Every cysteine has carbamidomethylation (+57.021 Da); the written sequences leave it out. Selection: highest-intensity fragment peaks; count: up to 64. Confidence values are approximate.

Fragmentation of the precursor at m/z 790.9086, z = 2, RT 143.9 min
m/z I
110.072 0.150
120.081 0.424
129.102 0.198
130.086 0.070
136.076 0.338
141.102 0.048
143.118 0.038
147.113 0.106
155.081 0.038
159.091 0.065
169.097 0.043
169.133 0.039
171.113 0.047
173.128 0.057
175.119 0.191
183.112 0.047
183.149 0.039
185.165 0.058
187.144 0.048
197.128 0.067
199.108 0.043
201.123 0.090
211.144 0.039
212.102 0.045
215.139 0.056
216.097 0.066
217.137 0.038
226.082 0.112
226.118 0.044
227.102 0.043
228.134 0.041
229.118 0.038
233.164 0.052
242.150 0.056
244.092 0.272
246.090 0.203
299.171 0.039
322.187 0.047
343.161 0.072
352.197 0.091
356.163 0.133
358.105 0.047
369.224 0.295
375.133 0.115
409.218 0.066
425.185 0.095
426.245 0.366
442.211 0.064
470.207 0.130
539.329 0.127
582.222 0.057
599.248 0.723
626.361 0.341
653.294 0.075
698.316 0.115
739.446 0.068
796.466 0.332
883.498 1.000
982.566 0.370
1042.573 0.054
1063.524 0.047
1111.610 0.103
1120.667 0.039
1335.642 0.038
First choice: (pyro)-QLMNEVSGLSLGPPR
Certainty: 99%
Modified residues: cyclisation to pyroglutamate on the N-terminus; Elemental formula: C68H113N19O22S; Monoisotopic mass: 1579.8028 Da; Precursor error: -0.1 ppm; Cleavages seen: 11 of 14; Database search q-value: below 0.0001; Protein's organism: Sparus aurata
Peak labels:
143.118  int GL-CO
155.081  int GP
171.113  int GL
173.128  int LS-CO
175.119  y1
183.112  int LS-H2O
197.128  a2
201.123  int LS
216.097  int NE-CO
226.082  int NE-H2O
229.118  int EV
244.092  int NE
246.090  int MN
343.161  int NEV
352.197  y3-NH3
356.163  b3
369.224  y3
375.133  int MNE
409.218  y4-NH3
426.245  y4
442.211  a4
470.207  b4
539.329  y5
582.222  b5-NH3
599.248  b5
626.361  y6
698.316  b6
739.446  y7
796.466  y8
883.498  y9
982.566  y10
1111.610  y11

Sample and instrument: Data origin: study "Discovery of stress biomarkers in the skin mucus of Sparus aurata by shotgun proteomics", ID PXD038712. Organism: Sparus aurata. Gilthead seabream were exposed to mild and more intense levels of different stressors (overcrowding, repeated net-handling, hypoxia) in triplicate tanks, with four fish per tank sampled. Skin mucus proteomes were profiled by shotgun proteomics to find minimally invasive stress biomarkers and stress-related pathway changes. Sample details: material: skin mucus; treatment: repeated net-handling. Digested with trypsin. Instrument for these spectra: Q Exactive.